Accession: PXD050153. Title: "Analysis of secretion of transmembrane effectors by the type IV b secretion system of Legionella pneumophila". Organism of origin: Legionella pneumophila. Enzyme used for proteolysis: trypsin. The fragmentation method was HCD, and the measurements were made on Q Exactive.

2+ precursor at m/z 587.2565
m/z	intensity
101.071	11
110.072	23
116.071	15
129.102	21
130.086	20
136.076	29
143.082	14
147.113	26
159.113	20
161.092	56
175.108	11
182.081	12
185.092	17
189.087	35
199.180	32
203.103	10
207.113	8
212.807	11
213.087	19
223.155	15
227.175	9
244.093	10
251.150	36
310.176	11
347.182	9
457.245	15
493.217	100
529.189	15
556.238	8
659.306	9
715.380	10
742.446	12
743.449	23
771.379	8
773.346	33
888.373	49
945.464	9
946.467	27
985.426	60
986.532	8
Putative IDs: {"TSPDNSDFYK": 0.99}
Modifications: none; Calculated mass: 1172.4986 Da; Matched intensity: 60%; Cleavages seen: 7 of 9; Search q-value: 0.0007; Observed mass: 1172.498 Da; Peptide ends: one end was not made by the enzyme; Residues whose order the peaks leave open: T1-S2, S6-D7
Annotated peaks: y1 at 147.113, y2 at 310.176, y3 at 457.245, y5 at 659.306, y6 at 773.346, y7 at 888.373, y8 at 985.426, y8^2 at 493.217, b2 at 189.087, y1-18 at 129.102, y1-17 at 130.086, a2 at 161.092, int SP at 185.092, int PD at 213.087, int PDNSD at 529.189, Y immonium at 136.076